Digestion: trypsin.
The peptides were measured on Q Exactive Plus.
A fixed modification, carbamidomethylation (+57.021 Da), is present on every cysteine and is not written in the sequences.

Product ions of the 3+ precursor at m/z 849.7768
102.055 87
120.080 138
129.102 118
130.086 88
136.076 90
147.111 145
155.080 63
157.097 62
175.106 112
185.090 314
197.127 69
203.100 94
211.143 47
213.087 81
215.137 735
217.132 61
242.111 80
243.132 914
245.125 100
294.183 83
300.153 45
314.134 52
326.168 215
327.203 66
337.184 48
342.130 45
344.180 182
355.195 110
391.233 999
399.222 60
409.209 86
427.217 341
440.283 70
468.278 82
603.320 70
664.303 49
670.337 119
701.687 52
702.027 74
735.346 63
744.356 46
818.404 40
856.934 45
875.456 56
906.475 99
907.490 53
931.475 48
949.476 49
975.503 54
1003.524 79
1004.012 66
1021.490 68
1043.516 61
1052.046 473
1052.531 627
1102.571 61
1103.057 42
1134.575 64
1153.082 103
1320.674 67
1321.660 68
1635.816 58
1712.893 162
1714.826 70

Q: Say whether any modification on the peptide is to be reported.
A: None to report.

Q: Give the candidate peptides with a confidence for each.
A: LETTPGSLLSDLWLDRFPDPFK 0.99

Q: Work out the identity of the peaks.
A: y1 (147.11) | y2 (294.18) | y3 (391.23) | y5 (603.32) | y7 (906.48) | y8 (1021.49) | y9 (1134.58) | y10 (1320.67) | y13 (1635.82) | y13(2+) (818.40) | y17(2+) (1003.52) | y18(2+) (1052.05) | y19(2+) (1102.57) | y20(2+) (1153.08) | b2 (243.13) | b3 (344.18) | y1-H2O (129.10) | y1-NH3 (130.09) | y4-NH3(2+) (245.13) | y18-NH3(2+) (1043.52) | b3-H2O (326.17) | b4-H2O (427.22) | a2 (215.14) | int PG (155.08) | int TT-CO (175.11) | int PD-CO (185.09) | int TT (203.10) | int PD (213.09) | int PGS (242.11) | int TTP (300.15) | int PGSL (355.20) | int PGSLL (468.28) | immonium E (102.06) | immonium F (120.08)